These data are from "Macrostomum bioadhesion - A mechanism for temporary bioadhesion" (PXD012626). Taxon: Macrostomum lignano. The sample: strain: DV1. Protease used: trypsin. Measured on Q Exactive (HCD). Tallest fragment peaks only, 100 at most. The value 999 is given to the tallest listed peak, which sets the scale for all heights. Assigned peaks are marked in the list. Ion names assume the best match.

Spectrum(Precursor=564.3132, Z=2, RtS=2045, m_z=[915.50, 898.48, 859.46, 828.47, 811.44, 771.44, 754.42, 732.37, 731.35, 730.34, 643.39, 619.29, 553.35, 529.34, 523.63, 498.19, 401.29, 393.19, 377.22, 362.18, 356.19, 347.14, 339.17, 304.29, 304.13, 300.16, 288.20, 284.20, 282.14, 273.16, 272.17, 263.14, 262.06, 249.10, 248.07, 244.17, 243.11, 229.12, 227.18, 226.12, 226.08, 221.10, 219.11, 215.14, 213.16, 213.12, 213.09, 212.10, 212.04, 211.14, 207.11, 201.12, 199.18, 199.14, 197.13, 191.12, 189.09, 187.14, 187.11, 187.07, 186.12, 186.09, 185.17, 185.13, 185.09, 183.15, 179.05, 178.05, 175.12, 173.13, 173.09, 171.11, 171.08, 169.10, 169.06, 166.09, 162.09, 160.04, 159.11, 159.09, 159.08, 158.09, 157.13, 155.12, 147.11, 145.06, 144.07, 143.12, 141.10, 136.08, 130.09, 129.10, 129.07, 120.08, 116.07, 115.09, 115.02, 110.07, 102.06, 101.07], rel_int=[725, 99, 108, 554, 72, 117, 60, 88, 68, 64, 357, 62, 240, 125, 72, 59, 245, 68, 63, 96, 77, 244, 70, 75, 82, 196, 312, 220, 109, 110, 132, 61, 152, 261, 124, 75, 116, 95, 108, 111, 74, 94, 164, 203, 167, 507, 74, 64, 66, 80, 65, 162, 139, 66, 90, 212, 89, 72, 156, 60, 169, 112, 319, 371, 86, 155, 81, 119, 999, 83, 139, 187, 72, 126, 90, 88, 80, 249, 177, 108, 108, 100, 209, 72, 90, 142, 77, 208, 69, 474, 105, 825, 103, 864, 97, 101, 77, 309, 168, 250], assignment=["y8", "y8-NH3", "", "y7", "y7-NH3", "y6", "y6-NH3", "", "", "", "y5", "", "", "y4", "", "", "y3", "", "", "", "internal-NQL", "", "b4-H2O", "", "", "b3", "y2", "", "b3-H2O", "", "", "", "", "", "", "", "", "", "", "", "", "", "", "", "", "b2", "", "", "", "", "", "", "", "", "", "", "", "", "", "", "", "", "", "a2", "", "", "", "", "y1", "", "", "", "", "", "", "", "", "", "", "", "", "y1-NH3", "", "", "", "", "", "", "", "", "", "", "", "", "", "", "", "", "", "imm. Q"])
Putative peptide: [Acetyl]-AVSGQNQLLR
Reliability: firm, 99%
Next best: none in contention
PTMs: acetylation on the N-terminus
Elemental formula: C47H82N16O16
Precursor mass error: +2.1 ppm
Matched intensity: 32%
Bond coverage: 8 of 9
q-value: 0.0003
Order taken from the database: A1-V2